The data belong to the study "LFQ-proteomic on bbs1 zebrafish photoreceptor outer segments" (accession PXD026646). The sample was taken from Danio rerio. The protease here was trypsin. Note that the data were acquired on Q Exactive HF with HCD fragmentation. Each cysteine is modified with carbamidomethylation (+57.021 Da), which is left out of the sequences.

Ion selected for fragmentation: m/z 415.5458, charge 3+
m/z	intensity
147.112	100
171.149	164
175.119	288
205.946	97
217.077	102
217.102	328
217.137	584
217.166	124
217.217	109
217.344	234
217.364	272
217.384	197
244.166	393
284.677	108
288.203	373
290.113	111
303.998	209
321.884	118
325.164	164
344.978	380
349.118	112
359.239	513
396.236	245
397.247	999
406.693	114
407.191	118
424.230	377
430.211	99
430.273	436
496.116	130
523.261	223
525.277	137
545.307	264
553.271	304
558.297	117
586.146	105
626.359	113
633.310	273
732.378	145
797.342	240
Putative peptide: EGRVEEDAALR (prob. 99%)
Modifications: none | Mass error: -0.1 ppm | Matched intensity: 32% | Bonds covered: 6 of 10 | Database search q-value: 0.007 | Protein's organism: Danio rerio | Order not fixed by the main ion series: G2-E6
Assignments: y1+ (175.119), y2+ (288.203), b3-H2O+ (325.164), y3+ (359.239), b4-H2O+ (424.230), y4+ (430.273), y5+ (545.307), b5-H2O+ (553.271), y10++ (558.297), b7-H2O+ (797.342)